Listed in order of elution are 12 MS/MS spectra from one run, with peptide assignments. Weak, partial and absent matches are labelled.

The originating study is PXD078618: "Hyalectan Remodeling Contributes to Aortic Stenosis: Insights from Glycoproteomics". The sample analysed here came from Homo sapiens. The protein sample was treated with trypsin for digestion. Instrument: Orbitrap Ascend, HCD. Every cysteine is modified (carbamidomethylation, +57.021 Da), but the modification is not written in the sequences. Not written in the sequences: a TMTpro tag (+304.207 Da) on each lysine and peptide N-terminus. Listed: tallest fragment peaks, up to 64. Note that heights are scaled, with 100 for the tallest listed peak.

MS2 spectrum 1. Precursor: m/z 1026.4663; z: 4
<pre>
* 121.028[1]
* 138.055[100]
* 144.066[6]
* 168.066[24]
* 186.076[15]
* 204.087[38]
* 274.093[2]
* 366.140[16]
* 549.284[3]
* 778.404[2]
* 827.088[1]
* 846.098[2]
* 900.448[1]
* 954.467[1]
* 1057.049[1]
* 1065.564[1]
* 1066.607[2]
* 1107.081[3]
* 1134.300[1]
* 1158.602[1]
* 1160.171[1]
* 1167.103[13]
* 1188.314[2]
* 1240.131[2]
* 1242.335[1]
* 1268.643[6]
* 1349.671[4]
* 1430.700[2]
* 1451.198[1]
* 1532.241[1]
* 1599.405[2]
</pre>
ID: no reliable match

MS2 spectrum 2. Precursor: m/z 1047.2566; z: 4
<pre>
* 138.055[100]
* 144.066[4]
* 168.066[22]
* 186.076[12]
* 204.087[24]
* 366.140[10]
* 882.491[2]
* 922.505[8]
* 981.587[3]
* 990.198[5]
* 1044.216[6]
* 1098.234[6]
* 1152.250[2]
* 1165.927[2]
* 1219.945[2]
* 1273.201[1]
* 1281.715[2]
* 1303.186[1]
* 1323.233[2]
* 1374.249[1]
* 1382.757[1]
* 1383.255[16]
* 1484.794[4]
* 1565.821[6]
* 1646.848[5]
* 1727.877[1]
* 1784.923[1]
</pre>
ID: none found

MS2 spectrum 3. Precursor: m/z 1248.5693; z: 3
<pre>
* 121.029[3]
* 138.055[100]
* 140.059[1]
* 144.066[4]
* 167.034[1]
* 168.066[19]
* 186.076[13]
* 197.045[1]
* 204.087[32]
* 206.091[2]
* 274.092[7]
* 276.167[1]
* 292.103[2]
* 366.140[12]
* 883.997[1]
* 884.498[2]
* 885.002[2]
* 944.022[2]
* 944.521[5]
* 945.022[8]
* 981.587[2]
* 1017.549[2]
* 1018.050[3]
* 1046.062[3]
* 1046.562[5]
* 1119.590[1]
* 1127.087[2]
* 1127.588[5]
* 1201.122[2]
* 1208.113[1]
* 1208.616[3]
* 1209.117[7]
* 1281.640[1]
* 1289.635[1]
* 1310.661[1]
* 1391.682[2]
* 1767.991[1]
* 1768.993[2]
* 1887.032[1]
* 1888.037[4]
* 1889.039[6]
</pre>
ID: no reliable match

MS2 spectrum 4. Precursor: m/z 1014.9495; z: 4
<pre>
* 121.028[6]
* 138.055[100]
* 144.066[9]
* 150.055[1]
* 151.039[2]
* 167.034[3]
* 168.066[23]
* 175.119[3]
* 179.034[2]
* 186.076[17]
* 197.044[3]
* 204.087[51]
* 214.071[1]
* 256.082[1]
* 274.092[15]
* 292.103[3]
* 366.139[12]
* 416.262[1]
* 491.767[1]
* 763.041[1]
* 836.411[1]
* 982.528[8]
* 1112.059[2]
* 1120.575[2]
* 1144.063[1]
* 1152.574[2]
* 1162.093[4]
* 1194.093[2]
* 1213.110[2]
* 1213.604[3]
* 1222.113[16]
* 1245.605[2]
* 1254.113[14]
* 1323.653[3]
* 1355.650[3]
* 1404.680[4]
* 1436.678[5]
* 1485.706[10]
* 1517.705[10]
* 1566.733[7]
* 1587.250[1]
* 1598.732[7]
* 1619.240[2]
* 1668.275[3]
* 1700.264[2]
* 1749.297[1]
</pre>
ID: RGTFTDCALAN[Glycan:HexNAc4Hex4NeuAc1]M[Oxidation]TEQIR as its M+1 isotope 90%
Fragment annotation: {"y1": 175.119, "y3": 416.262, "b6": 982.528, "b6 2+": 491.767, "b8": 1213.604, "HexNAc fragment": 138.055, "HexNAc fragment": 144.066, "HexNAc-2H2O": 168.066, "HexNAc-H2O": 186.076, "HexNAc": 204.087, "NeuAc-H2O": 274.092, "NeuAc": 292.103, "HexHexNAc": 366.139, "Y1 3+": 836.411, "Y0 2+": 1152.574, "Y1 2+": 1254.113, "Y2 2+": 1355.650, "Y3 2+": 1436.678, "Y4 2+": 1517.705, "Y5 2+": 1598.732}

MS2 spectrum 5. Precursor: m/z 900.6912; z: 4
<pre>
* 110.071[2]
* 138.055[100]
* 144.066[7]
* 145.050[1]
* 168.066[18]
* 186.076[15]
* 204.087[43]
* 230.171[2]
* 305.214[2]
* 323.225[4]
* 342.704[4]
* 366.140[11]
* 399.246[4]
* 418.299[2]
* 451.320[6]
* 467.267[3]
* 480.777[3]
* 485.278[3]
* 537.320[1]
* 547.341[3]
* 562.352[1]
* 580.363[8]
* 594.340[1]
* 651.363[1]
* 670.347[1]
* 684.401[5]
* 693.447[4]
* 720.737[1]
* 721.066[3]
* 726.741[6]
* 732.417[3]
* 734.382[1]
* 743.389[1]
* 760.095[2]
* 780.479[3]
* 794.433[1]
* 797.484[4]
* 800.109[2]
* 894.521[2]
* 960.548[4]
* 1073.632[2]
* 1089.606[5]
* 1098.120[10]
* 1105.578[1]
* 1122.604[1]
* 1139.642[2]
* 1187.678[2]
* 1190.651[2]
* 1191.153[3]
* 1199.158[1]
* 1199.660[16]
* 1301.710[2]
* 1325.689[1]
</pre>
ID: LEHLYLNNNSIEK with an N-glycan of about 1404 Da, composition not settled, taking the precursor as the M+1 isotope peak 90%
Fragment annotation: {"y1": 451.320, "y2": 580.363, "y3": 693.447, "y4": 780.479, "y5": 894.521, "y7": 1122.604, "b1": 418.299, "b2": 547.341, "b3": 684.401, "b3 2+": 342.704, "b4": 797.484, "b4 2+": 399.246, "b5": 960.548, "b5 2+": 480.777, "b6": 1073.632, "b6 2+": 537.320, "b7": 1187.678, "b7 2+": 594.340, "b8": 1301.710, "b8 2+": 651.363, "y2-H2O": 562.352, "y7-NH3": 1105.578, "b10-NH3 2+": 743.389, "HexNAc fragment": 138.055, "HexNAc fragment": 144.066, "HexNAc-2H2O": 168.066, "HexNAc-H2O": 186.076, "HexNAc": 204.087, "HexHexNAc": 366.140, "Y0 3+": 732.417, "Y1 3+": 800.109, "Y0 2+": 1098.120, "Y1 2+": 1199.660, "immonium H": 110.071, "intact tag": 305.214}

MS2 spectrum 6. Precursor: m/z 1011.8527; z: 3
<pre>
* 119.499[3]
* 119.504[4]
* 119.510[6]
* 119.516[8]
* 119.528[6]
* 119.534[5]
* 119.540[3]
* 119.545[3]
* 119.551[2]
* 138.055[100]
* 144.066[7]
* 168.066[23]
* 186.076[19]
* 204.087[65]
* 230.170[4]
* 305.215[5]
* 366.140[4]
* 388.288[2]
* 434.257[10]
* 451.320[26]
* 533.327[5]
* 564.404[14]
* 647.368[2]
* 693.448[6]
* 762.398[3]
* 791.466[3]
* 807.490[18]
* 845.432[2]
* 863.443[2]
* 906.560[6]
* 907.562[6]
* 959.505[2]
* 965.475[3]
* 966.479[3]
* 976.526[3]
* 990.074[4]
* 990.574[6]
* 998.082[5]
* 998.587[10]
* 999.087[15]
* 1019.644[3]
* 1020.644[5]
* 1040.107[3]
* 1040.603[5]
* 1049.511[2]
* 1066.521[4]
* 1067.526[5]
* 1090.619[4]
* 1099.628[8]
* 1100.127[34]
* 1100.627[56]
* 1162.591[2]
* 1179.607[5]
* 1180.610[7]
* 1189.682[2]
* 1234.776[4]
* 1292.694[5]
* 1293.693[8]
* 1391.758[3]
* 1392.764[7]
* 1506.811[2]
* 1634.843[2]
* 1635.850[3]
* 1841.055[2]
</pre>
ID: EVNDTLLVNELK carrying about 1038 Da of N-glycan of unsettled composition 90%
Fragment annotation: {"y1": 451.320, "y2": 564.404, "y3": 693.448, "y4": 807.490, "y5": 906.560, "y6": 1019.644, "b1": 434.257, "b2": 533.327, "b3": 647.368, "b4": 762.398, "b5": 863.443, "b6": 976.526, "b5-H2O": 845.432, "b6-NH3": 959.505, "HexNAc fragment": 138.055, "HexNAc fragment": 144.066, "HexNAc-2H2O": 168.066, "HexNAc-H2O": 186.076, "HexNAc": 204.087, "HexHexNAc": 366.140, "Y0 2+": 998.082, "Y1 2+": 1099.628, "intact tag": 305.215, "y5 iso1": 907.562, "Y0 2+ iso1": 998.587, "Y0 2+ iso2": 999.087}

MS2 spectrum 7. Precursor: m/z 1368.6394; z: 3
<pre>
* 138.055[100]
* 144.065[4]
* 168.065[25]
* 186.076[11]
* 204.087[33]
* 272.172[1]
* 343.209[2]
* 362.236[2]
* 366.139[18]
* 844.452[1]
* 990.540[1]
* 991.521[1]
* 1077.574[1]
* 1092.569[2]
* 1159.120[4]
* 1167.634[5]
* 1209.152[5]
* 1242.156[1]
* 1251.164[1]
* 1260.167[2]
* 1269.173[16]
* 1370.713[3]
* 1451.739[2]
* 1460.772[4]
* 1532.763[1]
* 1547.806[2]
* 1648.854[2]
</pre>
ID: GPNLTSPASITFTTGLEAPR carrying about 1769 Da of N-glycan of unsettled composition, taking the precursor as the M+1 isotope peak 90%
Fragment annotation: {"y2": 272.172, "y3": 343.209, "y8": 844.452, "y9": 991.521, "y10": 1092.569, "y14": 1460.772, "y15": 1547.806, "y16": 1648.854, "b1": 362.236, "HexNAc fragment": 138.055, "HexNAc fragment": 144.065, "HexNAc-2H2O": 168.065, "HexNAc-H2O": 186.076, "HexNAc": 204.087, "HexHexNAc": 366.139, "Y0 2+": 1167.634, "Y1 2+": 1269.173, "Y2 2+": 1370.713, "Y3 2+": 1451.739, "Y4 2+": 1532.763}

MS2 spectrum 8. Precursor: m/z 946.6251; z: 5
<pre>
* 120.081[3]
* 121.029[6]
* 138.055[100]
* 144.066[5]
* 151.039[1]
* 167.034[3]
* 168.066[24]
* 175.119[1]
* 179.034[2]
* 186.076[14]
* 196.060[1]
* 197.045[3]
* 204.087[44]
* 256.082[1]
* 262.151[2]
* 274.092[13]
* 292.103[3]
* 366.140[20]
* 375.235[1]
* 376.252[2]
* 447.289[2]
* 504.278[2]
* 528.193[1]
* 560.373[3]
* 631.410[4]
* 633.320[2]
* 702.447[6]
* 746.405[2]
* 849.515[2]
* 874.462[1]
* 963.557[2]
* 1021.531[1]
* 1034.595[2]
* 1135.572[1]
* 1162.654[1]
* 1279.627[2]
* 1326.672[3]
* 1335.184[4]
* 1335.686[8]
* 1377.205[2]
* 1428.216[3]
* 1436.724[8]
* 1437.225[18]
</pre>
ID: AALAAFNAQNNGSNFQLEEISR, glycosylated (about 2060 Da of glycan, composition uncertain) 90%
Fragment annotation: {"y1": 175.119, "y2": 262.151, "y3": 375.235, "y4": 504.278, "y5": 633.320, "y6": 746.405, "y7": 874.462, "y8": 1021.531, "y9": 1135.572, "y11": 1279.627, "b1": 376.252, "b2": 447.289, "b3": 560.373, "b4": 631.410, "b5": 702.447, "b6": 849.515, "b7": 963.557, "b8": 1034.595, "b9": 1162.654, "HexNAc fragment": 138.055, "HexNAc fragment": 144.066, "HexNAc-2H2O": 168.066, "HexNAc-H2O": 186.076, "HexNAc": 204.087, "NeuAc-H2O": 274.092, "NeuAc": 292.103, "HexHexNAc": 366.140, "Hex2HexNAc": 528.193, "Y0 2+": 1335.184, "Y1 2+": 1436.724, "immonium F": 120.081, "Y0 2+ iso1": 1335.686, "Y1 2+ iso1": 1437.225}

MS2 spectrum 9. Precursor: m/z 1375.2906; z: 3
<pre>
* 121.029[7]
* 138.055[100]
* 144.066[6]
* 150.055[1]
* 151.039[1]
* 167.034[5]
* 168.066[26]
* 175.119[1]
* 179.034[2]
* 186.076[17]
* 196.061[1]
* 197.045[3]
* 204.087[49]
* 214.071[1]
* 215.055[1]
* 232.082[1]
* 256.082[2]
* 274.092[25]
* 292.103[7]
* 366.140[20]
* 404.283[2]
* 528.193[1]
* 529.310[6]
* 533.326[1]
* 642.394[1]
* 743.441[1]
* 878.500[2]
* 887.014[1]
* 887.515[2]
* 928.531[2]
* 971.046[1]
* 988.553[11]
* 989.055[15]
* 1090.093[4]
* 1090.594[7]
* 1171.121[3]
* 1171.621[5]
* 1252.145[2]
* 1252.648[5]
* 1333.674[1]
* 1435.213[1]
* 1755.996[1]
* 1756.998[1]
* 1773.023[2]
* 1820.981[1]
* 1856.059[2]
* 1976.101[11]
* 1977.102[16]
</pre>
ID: VEAAQNLTLPGSLR plus an N-glycan near 2351 Da; its composition is open 90%
Fragment annotation: {"y1": 175.119, "y5": 529.310, "y6": 642.394, "y7": 743.441, "b1": 404.283, "b2": 533.326, "HexNAc fragment": 138.055, "HexNAc fragment": 144.066, "HexNAc-2H2O": 168.066, "HexNAc-H2O": 186.076, "HexNAc": 204.087, "NeuAc-H2O": 274.092, "NeuAc": 292.103, "HexHexNAc": 366.140, "Hex2HexNAc": 528.193, "Y0 2+": 887.014, "Y1 2+": 988.553, "Y2 2+": 1090.093, "Y3 2+": 1171.121, "Y4 2+": 1252.145, "Y0": 1773.023, "Y1": 1976.101, "Y0 2+ iso1": 887.515, "Y1 2+ iso1": 989.055, "Y2 2+ iso1": 1090.594, "Y3 2+ iso1": 1171.621, "Y4 2+ iso1": 1252.648, "Y1 iso1": 1977.102}

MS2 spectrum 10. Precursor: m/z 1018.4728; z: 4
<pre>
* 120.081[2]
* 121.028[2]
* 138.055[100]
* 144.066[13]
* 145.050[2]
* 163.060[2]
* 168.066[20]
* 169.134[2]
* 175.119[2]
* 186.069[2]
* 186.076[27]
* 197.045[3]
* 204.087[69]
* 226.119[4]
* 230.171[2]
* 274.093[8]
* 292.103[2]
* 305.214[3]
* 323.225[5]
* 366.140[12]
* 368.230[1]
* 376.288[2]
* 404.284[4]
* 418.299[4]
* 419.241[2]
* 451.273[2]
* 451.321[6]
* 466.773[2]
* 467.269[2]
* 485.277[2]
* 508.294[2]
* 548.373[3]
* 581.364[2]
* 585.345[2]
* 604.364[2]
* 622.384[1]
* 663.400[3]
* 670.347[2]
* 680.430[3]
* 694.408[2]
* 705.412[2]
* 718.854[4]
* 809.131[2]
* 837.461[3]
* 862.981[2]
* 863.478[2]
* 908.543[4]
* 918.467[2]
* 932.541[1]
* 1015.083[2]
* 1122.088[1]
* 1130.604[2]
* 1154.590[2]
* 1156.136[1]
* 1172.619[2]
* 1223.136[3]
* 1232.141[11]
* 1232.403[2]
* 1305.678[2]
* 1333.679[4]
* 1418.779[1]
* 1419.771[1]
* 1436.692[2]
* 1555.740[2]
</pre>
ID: IYVLDGTQNDTAFVFPR plus an N-glycan near 1810 Da; its composition is open, taking the precursor as the M+1 isotope peak 90%
Fragment annotation: {"y1": 175.119, "y3": 419.241, "y7": 837.461, "b1": 418.299, "b2": 581.364, "b3": 680.430, "b5": 908.543, "HexNAc fragment": 138.055, "HexNAc fragment": 144.066, "HexNAc-2H2O": 168.066, "HexNAc-H2O": 186.076, "HexNAc": 204.087, "HexHexNAc": 366.140, "Y0 2+": 1130.604, "Y1 2+": 1232.141, "Y2 2+": 1333.679, "immonium F": 120.081, "intact tag": 305.214}

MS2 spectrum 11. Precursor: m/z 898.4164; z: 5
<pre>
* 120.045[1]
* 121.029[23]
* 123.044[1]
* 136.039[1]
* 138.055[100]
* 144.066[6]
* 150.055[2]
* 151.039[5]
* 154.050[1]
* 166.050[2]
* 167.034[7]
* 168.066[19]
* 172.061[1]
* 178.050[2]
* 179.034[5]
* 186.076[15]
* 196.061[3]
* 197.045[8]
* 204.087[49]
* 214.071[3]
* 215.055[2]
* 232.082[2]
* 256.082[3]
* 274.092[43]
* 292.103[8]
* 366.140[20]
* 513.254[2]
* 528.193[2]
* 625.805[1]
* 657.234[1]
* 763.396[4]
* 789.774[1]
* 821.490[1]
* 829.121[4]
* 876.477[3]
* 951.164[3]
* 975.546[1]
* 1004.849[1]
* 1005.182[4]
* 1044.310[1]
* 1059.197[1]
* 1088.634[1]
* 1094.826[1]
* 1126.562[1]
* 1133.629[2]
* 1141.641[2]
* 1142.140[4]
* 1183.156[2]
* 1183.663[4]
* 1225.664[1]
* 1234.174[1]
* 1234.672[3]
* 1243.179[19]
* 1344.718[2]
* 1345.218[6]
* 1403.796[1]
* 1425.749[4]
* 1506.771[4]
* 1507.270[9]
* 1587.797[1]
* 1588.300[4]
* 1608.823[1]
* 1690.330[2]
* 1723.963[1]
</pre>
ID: NSFN[Glycan:HexNAc4Hex5NeuAc2]ISNLLVLHLSHNR as its M+1 isotope 90%
Fragment annotation: {"y4": 513.254, "y6": 763.396, "y7": 876.477, "y8": 975.546, "y9": 1088.634, "HexNAc fragment": 138.055, "HexNAc fragment": 144.066, "HexNAc-2H2O": 168.066, "HexNAc-H2O": 186.076, "HexNAc": 204.087, "NeuAc-H2O": 274.092, "NeuAc": 292.103, "HexHexNAc": 366.140, "Hex2HexNAc": 528.193, "HexHexNAcNeuAc": 657.234, "Y1 3+": 829.121, "Y4 3+": 1004.849, "Y0 2+": 1141.641, "Y1 2+": 1243.179, "Y2 2+": 1344.718, "Y3 2+": 1425.749, "Y4 2+": 1506.771, "Y5 2+": 1587.797, "Y4 3+ iso1": 1005.182, "Y0 2+ iso1": 1142.140, "Y2 2+ iso1": 1345.218, "Y4 2+ iso1": 1507.270, "Y5 2+ iso1": 1588.300}

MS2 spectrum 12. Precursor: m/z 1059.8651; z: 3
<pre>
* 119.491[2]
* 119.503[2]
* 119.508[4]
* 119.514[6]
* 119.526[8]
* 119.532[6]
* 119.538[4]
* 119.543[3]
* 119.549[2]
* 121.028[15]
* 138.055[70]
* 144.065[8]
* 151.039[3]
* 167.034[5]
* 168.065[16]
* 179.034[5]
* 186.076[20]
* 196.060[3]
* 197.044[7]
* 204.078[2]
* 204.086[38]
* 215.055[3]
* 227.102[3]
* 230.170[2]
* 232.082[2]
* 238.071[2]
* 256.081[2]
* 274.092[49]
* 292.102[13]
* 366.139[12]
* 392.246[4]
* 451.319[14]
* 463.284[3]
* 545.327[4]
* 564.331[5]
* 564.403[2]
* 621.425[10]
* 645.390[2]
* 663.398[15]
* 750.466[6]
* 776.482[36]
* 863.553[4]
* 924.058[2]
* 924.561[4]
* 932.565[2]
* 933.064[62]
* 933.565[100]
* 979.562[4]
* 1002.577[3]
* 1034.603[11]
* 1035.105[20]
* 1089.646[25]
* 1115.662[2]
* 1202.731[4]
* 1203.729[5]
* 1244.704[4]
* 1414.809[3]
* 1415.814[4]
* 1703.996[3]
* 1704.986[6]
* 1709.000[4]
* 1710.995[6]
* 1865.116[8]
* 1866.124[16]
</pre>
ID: SATVIPEIEGIK with O-linked sugar of composition HexNAc2Hex2NeuAc2 (+1312.455 Da); the site is not settled 90%
Fragment annotation: {"y1": 451.319, "y2": 564.403, "y3": 621.425, "y4": 750.466, "y5": 863.553, "y7": 1089.646, "y7 2+": 545.327, "y8": 1202.731, "b1": 392.246, "b2": 463.284, "b3": 564.331, "b4": 663.398, "b5": 776.482, "b7": 1002.577, "b8": 1115.662, "b9": 1244.704, "b11": 1414.809, "b4-H2O": 645.390, "HexNAc fragment": 138.055, "HexNAc fragment": 144.065, "HexNAc-2H2O": 168.065, "HexNAc-H2O": 186.076, "HexNAc": 204.086, "NeuAc-H2O": 274.092, "NeuAc": 292.102, "HexHexNAc": 366.139, "Y0 2+": 933.064, "Y1 2+": 1034.603, "Y0": 1865.116, "int(PE)": 227.102, "Y0 2+ iso1": 933.565, "Y1 2+ iso1": 1035.105, "y8 iso1": 1203.729, "b11 iso1": 1415.814, "Y0 iso1": 1866.124}